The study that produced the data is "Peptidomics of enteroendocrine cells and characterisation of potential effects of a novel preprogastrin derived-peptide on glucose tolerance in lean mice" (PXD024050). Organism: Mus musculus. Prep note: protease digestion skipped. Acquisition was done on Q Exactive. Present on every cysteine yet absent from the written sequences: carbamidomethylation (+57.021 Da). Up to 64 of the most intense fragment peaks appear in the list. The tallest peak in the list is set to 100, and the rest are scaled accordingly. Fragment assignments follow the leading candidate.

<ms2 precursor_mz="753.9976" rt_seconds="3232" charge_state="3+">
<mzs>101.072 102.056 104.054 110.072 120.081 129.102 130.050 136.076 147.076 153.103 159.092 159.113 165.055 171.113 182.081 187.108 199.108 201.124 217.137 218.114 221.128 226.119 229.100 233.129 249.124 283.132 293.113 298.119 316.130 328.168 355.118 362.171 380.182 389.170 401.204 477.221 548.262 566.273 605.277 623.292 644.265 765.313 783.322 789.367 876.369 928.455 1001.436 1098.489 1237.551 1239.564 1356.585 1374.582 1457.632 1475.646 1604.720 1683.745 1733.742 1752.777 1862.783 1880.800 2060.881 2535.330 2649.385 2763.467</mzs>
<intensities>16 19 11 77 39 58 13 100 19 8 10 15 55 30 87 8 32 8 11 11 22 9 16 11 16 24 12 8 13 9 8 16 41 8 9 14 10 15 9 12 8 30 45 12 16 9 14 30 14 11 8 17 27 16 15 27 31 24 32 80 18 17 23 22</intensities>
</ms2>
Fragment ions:
  136.076 imm. Y
  182.081 y1
  1880.800 b15
  110.072 imm. H
  783.322 b6
  380.182 y3
  120.081 imm. F
  1862.783 b15-H2O
  199.108 internal-PT
  1733.742 b14-H2O
  765.313 b6-H2O
  171.113 internal-PT-CO
  1457.632 b12-H2O
  283.132 y2
  221.128 internal-TF-CO
  102.056 a1
  2060.881 b17-H2O
  1374.582 b11
  249.124 internal-TF
  1475.646 b12
  362.171 y3-H2O
  876.369 b14^2
  1604.720 b13-H2O
  566.273 b4
  1237.551 b10
  316.130 b2
  623.292 b5
  159.092 imm. W
  548.262 b4-H2O
  605.277 b5-H2O
  298.119 b2-H2O
  355.118 internal-HGC
  1356.585 b11-H2O
ID: EWLHGCPPPYHTFEEPTY, near certain, 99%
Molecular formula: C106H138N24O30S
Theoretical neutral mass: 2258.9731 Da
Precursor error: -1.0 ppm
Observed mass: 2258.971 Da
Stretches of unproven order: E1-W2, L3-H4, P7-Y10, F13-E14